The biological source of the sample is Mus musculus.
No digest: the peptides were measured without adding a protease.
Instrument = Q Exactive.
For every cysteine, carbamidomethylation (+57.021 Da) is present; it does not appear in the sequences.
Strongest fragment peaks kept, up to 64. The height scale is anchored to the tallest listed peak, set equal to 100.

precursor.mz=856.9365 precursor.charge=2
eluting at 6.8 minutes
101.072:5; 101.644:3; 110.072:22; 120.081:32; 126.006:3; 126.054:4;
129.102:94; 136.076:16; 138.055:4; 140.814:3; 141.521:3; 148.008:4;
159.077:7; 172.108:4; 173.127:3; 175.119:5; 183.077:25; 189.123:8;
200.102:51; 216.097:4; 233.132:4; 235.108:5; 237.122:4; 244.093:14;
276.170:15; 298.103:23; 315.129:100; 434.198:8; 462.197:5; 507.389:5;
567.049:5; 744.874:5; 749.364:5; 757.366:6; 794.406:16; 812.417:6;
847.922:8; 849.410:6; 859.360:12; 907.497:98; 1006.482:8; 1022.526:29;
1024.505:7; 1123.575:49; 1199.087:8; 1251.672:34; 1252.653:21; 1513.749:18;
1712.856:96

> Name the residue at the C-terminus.
Valine (V)

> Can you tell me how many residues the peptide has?
It contains 15 residues.

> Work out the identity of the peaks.
Q immonium: 101.072
F immonium: 120.081
internal SA: 159.077
a2: 172.108
b2-NH3: 183.077
y2: 189.123
b2: 200.102
internal QS: 216.097
internal QD: 244.093
internal FK: 276.170
b3-NH3: 298.103
b3: 315.129
b4: 462.197
y7: 794.406
precursor-H2O^2+: 847.922
y8: 907.497
y9: 1022.526
y10: 1123.575
y11: 1251.672
y13: 1513.749
precursor: 1712.856

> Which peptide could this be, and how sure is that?
AQDFKTDLRFQSSAV
Chance of being right: 0.99

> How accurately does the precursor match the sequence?
The calculated value is m/z 856.9338, and the resulting error is +3.2 ppm.

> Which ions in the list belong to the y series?
y2, y7, y8, y9, y10, y11 and y13.

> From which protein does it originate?
Histone H3.1 (H3c1, P68433), residues 76 to 90 (other genes whose proteins hold it: 5).

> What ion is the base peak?
That peak, m/z 315.129, is b3: the first 3 residues (AQD), charge 1+.